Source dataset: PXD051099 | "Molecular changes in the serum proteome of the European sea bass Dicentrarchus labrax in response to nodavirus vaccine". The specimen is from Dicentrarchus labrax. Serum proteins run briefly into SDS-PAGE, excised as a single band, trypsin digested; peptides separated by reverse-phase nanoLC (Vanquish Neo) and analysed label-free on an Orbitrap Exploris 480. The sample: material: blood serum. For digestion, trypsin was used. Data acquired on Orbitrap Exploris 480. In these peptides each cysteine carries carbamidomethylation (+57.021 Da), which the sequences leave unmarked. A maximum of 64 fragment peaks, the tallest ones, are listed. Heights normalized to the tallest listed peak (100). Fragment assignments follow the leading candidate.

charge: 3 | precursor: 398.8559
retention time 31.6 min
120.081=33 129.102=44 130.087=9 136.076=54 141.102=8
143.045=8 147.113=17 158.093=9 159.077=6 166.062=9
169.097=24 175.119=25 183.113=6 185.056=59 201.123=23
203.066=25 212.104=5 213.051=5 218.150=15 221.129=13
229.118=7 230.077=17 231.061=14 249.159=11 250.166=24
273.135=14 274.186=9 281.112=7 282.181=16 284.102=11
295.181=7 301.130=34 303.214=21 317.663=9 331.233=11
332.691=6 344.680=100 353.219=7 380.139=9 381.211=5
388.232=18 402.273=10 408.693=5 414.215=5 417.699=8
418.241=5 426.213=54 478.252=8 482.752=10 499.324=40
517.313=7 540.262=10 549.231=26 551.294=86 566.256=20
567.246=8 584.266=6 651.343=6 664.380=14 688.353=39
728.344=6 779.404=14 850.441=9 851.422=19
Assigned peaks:
m/z 175.119: y1+
m/z 274.186: y2+
m/z 388.232: y3+
m/z 551.294: y4+
m/z 688.353: y5+
m/z 344.680: y5++
m/z 851.422: y6+
m/z 426.213: y6++
m/z 482.752: y7++
m/z 540.262: y8++
m/z 231.061: b2+
m/z 158.093: y1-NH3+
m/z 417.699: y6-NH3++
m/z 213.051: b2-H2O+
m/z 203.066: a2+
m/z 201.123: int(DI-CO)
m/z 229.118: int(DI)
m/z 273.135: int(YH-CO)
m/z 301.130: int(YH)
m/z 414.215: int(IYH)
m/z 136.076: imm. Y
Candidate: DDIYHYNVR
Estimated confidence: 99%
Runners-up: none in contention
Modified residues: none
Calculated mass: 1193.5465 Da
Precursor mass error: -0.6 ppm
Share of listed intensity explained: 49%
Bond coverage: 8 of 8
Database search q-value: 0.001
Measured neutral mass: 1193.546 Da